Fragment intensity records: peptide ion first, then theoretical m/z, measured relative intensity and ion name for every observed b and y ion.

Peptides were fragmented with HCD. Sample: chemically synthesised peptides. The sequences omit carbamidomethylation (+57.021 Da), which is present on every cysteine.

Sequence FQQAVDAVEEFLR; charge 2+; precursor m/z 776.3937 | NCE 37
```text
863.462 (100.0) [y7];
978.489 (99.0) [y8];
276.134 (95.0) [b2];
1148.595 (73.0) [y10];
1077.557 (63.0) [y9];
1276.653 (47.0) [y11];
175.119 (39.0) [y1];
564.314 (33.0) [y4];
693.357 (33.0) [y5];
404.193 (30.0) [b3];
435.271 (30.0) [y3];
792.425 (29.0) [y6];
475.230 (13.0) [b4];
288.203 (9.0) [y2];
574.298 (2.0) [b5];
988.473 (1.0) [b9]
```

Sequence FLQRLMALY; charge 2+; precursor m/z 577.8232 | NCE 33
```text
860.481 (100.0) [b7];
182.081 (45.0) [y1];
973.565 (44.0) [b8];
894.487 (29.0) [y7];
789.444 (24.0) [b6];
295.165 (16.0) [y2];
658.404 (9.0) [b5];
545.319 (8.0) [b4];
261.160 (5.0) [b2];
766.428 (5.0) [y6];
1007.571 (5.0) [y8];
430.744 (3.0) [b7++];
329.705 (2.0) [b5++];
395.226 (2.0) [b6++];
366.202 (1.0) [y3]
```

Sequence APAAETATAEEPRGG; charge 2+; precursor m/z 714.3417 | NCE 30
```text
240.134 (100.0) [b3];
988.469 (96.8) [y10];
386.215 (89.5) [y4];
816.385 (85.3) [y8];
169.097 (71.6) [b2];
887.422 (71.6) [y9];
1117.512 (60.0) [y11];
678.823 (58.9) [y14++];
311.171 (53.7) [b4];
715.337 (49.5) [y7];
1188.549 (48.4) [y12];
1259.586 (43.2) [y13];
440.214 (42.1) [b5];
644.300 (32.6) [y6];
515.257 (26.3) [y5];
541.262 (25.3) [b6];
612.299 (14.7) [b7];
713.346 (8.4) [b8];
913.426 (4.2) [b10];
1042.469 (4.2) [b11];
784.384 (3.2) [b9];
289.162 (2.1) [y3];
444.215 (2.1) [y9++];
648.315 (2.1) [b13++];
1356.639 (2.1) [y14]
```

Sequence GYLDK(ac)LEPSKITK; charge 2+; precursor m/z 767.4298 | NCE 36
```text
673.424 (100.0) [y6];
221.092 (43.0) [b2];
915.551 (32.0) [y8];
802.467 (29.0) [y7];
248.160 (28.0) [y2];
1200.683 (23.0) [y10];
1085.656 (15.0) [y9];
361.245 (14.0) [y3];
147.113 (13.0) [y1];
334.176 (12.0) [b3];
489.340 (11.0) [y4];
619.309 (11.0) [b5];
576.372 (8.0) [y5];
449.203 (7.0) [b4];
543.332 (5.0) [y9++];
657.387 (5.0) [y11++];
1313.767 (5.0) [y11];
600.845 (4.0) [y10++];
732.393 (4.0) [b6];
861.435 (3.0) [b7];
458.279 (1.0) [y8++];
1286.699 (1.0) [b11]
```

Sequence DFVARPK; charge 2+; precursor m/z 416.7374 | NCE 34
```text
570.372 (100.0) [y5];
471.304 (83.0) [y4];
263.103 (30.0) [b2];
147.113 (17.0) [y1];
244.166 (10.0) [y2];
285.690 (7.0) [y5++];
400.267 (6.0) [y3];
359.224 (5.0) [y6++];
589.309 (3.0) [b5];
362.171 (2.0) [b3];
717.441 (2.0) [y6]
```

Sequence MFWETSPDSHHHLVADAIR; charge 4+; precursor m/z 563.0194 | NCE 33
```text
734.376 (100.0) [y13++];
828.416 (75.0) [y15++];
894.516 (56.0) [y8];
545.304 (55.0) [y5];
359.240 (52.0) [y3];
757.457 (47.0) [y7];
628.336 (45.0) [y11++];
777.892 (45.0) [y14++];
892.937 (41.0) [y16++];
489.920 (32.0) [y13+++];
175.119 (30.0) [y1];
1031.574 (28.0) [y9];
279.116 (23.0) [b2];
516.291 (22.0) [y9++];
447.761 (20.0) [y8++];
474.267 (15.0) [y4];
685.850 (15.0) [y12++];
584.820 (10.0) [y10++];
518.931 (8.0) [y14+++]
```

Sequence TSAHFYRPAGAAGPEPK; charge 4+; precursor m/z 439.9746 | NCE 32
```text
244.166 (100.0) [y2];
580.286 (44.0) [b11++];
544.767 (38.0) [b10++];
680.854 (30.0) [y13++];
235.634 (25.0) [y4++];
527.282 (24.0) [y5];
499.925 (19.0) [y14+++];
147.113 (16.0) [y1];
644.315 (16.0) [b13++];
470.261 (15.0) [y4];
607.320 (14.0) [y12++];
552.615 (12.0) [y16+++];
615.804 (11.0) [b12++];
598.320 (10.0) [y6];
397.183 (8.0) [b4];
516.257 (8.0) [b9++];
264.145 (7.0) [y5++];
432.212 (6.0) [b7++];
189.087 (4.0) [b2];
544.251 (4.0) [b5];
749.383 (4.0) [y14++];
373.208 (3.0) [y3];
523.604 (3.0) [y15+++];
894.468 (3.0) [y10];
692.841 (2.0) [b14++];
726.378 (2.0) [y8];
863.416 (2.0) [b7];
1088.527 (2.0) [b10];
1159.564 (1.0) [b11]
```

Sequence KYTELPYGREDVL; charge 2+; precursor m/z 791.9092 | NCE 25
```text
948.479 (100.0) [y8];
635.340 (42.0) [b5];
726.362 (36.0) [b12++];
676.828 (30.0) [b11++];
1291.653 (21.0) [y11];
1061.563 (18.0) [y9];
292.166 (14.0) [b2];
522.256 (9.0) [b4];
1190.605 (8.0) [y10];
1454.716 (8.0) [y12];
688.362 (5.0) [y6];
393.213 (4.0) [b3];
851.426 (4.0) [y7];
619.314 (3.0) [b10++];
727.862 (3.0) [y12++];
895.456 (2.0) [b7];
231.170 (1.0) [y2];
474.743 (1.0) [y8++];
631.341 (1.0) [y5];
732.393 (1.0) [b6]
```

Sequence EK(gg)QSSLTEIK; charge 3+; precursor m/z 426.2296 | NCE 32
```text
490.287 (100.0) [y4];
260.197 (66.0) [y2];
603.371 (42.0) [y5];
147.113 (41.0) [y1];
690.403 (19.0) [y6];
500.246 (14.0) [b3];
777.435 (13.0) [y7];
389.239 (12.0) [y3];
372.188 (9.0) [b2];
674.310 (8.0) [b5];
245.647 (6.0) [y4++];
587.278 (3.0) [b4]
```

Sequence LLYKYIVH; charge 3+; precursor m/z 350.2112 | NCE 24
```text
468.271 (100.0) [y7++];
411.729 (90.0) [y6++];
531.293 (66.0) [y4];
156.077 (50.0) [y1];
659.388 (45.0) [y5];
330.197 (22.0) [y5++];
255.145 (21.0) [y2];
368.229 (12.0) [y3];
227.175 (11.0) [b2];
822.451 (11.0) [y6];
681.397 (3.0) [b5];
266.150 (2.0) [y4++]
```

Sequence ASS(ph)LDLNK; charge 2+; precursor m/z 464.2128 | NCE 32
```text
489.267 (100.0) [y4];
261.156 (49.0) [y2];
374.240 (48.0) [y3];
602.351 (31.0) [y5];
159.076 (26.0) [b2];
147.113 (24.0) [y1];
769.349 (11.0) [y6];
385.178 (6.0) [y6++];
326.075 (4.0) [b3];
554.186 (4.0) [b5];
856.381 (3.0) [y7]
```

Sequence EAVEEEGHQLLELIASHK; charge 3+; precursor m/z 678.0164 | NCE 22
```text
866.947 (100.0) [y15++];
916.481 (71.4) [y16++];
201.087 (42.8) [b2];
737.904 (42.8) [y13++];
802.426 (42.8) [y14++];
442.241 (28.6) [y4];
555.325 (28.6) [y5];
673.383 (28.6) [y12++];
682.820 (28.6) [b12++];
797.452 (28.6) [y7];
561.757 (14.3) [b10++];
668.409 (14.3) [y6]
```

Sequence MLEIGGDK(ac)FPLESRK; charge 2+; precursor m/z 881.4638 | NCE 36
```text
1275.669 (100.0) [y11];
729.425 (96.0) [y6];
245.132 (93.0) [b2];
374.174 (66.0) [b3];
1046.599 (50.0) [y8];
876.494 (40.0) [y7];
390.246 (38.0) [y3];
1218.648 (26.0) [y10];
1388.753 (25.0) [y12];
1517.796 (14.0) [y13];
519.289 (11.0) [y4];
1161.626 (10.0) [y9];
632.373 (8.0) [y5];
638.338 (7.0) [y11++];
147.113 (5.0) [y1];
694.880 (5.0) [y12++];
303.214 (4.0) [y2];
1033.502 (4.0) [b9];
487.258 (2.0) [b4];
523.803 (2.0) [y8++];
759.402 (2.0) [y13++];
886.434 (1.0) [b8]
```